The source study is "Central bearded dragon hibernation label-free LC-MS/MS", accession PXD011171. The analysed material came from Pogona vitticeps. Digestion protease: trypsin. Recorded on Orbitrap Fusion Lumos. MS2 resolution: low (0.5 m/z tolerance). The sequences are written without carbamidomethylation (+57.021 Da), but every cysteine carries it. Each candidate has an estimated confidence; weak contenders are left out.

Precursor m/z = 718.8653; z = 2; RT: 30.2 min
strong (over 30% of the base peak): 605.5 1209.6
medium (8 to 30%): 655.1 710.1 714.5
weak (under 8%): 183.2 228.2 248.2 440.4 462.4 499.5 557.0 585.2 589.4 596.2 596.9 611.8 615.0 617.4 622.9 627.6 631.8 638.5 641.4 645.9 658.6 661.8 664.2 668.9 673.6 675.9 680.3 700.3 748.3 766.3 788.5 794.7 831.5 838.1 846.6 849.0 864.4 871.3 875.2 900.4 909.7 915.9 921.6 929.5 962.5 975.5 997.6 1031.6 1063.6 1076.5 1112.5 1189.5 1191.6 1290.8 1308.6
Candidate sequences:
- KVPDSCCKTITK (prob. 99%)
Monoisotopic mass: 1435.7163 Da
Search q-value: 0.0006
Ion assignments: b2 (228.2) | y2 (248.2) | b4 (440.4) | y10-H2O++ (596.2) | y10++ (605.5) | y11++ (655.1) | precursor-H2O++ (710.1) | b8 (975.5) | y8 (997.6) | b9 (1076.5) | y9 (1112.5) | b10 (1189.5) | y10-H2O (1191.6) | y10 (1209.6) | y11 (1308.6)